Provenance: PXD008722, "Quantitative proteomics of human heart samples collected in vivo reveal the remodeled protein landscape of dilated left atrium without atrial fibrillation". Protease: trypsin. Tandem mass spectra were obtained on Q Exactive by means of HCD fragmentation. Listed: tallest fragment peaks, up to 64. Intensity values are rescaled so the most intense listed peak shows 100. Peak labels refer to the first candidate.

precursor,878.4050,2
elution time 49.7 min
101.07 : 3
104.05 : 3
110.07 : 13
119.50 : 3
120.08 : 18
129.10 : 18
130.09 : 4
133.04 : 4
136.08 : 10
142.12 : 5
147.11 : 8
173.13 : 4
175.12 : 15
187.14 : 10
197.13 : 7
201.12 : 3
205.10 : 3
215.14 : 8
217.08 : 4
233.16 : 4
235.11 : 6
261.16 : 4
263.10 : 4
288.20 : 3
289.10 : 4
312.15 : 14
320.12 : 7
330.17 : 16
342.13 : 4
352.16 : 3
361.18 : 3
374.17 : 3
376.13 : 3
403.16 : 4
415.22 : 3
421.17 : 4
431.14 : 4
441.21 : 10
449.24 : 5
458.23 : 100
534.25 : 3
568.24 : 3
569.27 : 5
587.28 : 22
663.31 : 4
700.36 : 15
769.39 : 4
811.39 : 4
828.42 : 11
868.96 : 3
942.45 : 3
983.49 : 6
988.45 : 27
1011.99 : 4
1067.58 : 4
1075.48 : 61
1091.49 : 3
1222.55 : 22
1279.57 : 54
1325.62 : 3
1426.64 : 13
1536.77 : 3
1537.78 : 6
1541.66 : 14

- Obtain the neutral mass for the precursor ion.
  The calculation (m/z − 1.00728) × 2 returns 1754.795 Da.

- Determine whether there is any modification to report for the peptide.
  Yes. To be listed: carbamidomethylation on C8.

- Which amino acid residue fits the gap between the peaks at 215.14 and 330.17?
  Gap 115.03: aspartate (D), residue mass 115.03.

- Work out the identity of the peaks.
  y1 (175.12); y3 (361.18); y4 (458.23); y5 (587.28); y6 (700.36); y7 (828.42); y8 (988.45); y9 (1075.48); y10 (1222.55); y11 (1279.57); y12 (1426.64); y13 (1541.66); b2 (215.14); b3 (330.17); b5 (534.25); y4-NH3 (441.21); y5-H2O (569.27); y7-NH3 (811.39); b2-H2O (197.13); b3-H2O (312.15); b6-H2O (663.31); a2 (187.14); int FG (205.10); int TD (217.08); int FS (235.11); int DF (263.10); int C(cam)Q (289.10); int DFG (320.12); int FGF (352.16); int SC(cam)Q (376.13); int TDFG (421.17); imm. Q (101.07); imm. F (120.08); imm. C(cam) (133.04)

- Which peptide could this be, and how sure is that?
  LTDFGFSC(cam)QLEPGER
P(correct): 0.99

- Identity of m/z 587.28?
  m/z 587.28: y5, the last 5 residues (EPGER), charge 1+.

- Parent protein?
  Phosphorylase b kinase gamma catalytic chain, skeletal muscle/heart isoform (PHKG1, Q16816), residues 166 to 180.

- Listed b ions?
  b2, b3 and b5.